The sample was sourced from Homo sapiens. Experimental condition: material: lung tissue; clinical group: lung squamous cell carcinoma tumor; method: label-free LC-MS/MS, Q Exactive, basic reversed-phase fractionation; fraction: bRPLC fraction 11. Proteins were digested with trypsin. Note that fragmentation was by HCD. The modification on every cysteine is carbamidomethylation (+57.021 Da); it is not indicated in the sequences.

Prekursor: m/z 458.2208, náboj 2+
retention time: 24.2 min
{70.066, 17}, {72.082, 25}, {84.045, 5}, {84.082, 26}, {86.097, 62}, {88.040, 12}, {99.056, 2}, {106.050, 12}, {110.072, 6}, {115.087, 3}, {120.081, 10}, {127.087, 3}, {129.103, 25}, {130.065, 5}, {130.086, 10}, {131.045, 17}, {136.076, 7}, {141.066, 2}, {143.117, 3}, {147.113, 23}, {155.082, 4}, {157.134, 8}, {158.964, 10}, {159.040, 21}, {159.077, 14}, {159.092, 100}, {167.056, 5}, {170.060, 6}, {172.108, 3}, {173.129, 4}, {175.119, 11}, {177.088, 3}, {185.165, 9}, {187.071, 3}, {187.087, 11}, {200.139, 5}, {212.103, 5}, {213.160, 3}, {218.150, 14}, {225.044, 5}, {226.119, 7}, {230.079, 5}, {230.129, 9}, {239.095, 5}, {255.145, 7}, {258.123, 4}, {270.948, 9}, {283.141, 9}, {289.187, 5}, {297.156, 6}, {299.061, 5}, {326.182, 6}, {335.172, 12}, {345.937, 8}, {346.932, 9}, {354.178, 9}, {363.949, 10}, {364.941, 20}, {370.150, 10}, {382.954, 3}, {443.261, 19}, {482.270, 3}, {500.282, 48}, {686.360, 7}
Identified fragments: y1 = 147.113, y2 = 218.150, y3 = 289.187, y5 = 443.261, y6 = 500.282, y7 = 686.360, b1 = 159.040, b2 = 230.079, y1-H2O = 129.103, y1-NH3 = 130.086, y2-H2O = 200.139, y7-NH3++ = 335.172, a1 = 131.045, int GPG = 212.103, int PGA = 226.119, int GPGA = 283.141, int PGAA = 297.156, immonium P = 70.066, immonium K-NH3 = 84.082, immonium D = 88.040, immonium W = 159.092
Match: [Carbamyl]-DAWGPGAAK
Conf.: 99%
PTMs: carbamylation on the N-terminus | Precursor mass error: +2.6 ppm | Intensity explained: 52% | Bond coverage: 7 of 8 | Order taken from the database: P5-G6